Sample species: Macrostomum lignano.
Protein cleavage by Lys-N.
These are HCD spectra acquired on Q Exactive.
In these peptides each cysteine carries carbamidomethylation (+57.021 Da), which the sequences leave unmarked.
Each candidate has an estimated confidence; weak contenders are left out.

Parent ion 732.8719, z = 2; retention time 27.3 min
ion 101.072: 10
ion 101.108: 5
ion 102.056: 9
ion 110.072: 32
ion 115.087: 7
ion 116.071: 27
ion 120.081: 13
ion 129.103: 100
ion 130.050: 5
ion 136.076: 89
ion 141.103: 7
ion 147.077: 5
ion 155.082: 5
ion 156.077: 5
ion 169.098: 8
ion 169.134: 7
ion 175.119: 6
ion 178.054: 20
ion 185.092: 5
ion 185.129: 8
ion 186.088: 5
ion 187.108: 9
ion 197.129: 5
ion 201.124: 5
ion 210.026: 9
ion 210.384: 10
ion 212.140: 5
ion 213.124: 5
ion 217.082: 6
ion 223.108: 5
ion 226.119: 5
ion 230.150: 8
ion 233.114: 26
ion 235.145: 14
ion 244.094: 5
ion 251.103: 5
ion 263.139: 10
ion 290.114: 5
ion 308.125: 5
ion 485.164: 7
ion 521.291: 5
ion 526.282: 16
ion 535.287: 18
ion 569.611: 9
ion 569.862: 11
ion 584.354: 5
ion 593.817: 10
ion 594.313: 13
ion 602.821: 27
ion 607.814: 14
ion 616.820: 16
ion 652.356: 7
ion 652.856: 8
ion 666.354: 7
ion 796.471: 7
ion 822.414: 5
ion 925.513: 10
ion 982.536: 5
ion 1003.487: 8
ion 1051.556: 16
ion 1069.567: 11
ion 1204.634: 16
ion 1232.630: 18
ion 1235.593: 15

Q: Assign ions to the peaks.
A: 233.114 -> y2 +VD, 1235.593 -> y11, 230.150 -> b2 +KT, 796.471 -> b7, 925.513 -> b8 +E, 982.536 -> b9 +G, 1069.567 -> b10 +S, 535.287 -> b10²⁺, 1232.630 -> b11 +Y, 616.820 -> b11²⁺, 666.354 -> b12²⁺ +V, 212.140 -> b2-H2O, 213.124 -> b2-NH3, 1051.556 -> b10-H2O, 526.282 -> b10-H2O²⁺, 607.814 -> b11-H2O²⁺, 101.108 -> a1, 1204.634 -> a11, 290.114 -> internal-GSY-H2O, 308.125 -> internal-GSY, 102.056 -> imm(E), 136.076 -> imm(Y)

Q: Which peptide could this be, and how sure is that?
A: KTPREAIEGSYVD
Confidence: very strong, 99%

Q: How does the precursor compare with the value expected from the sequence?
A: theoretical_mz=732.8701; error=+2.5 ppm.

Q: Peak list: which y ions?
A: y2 and y11.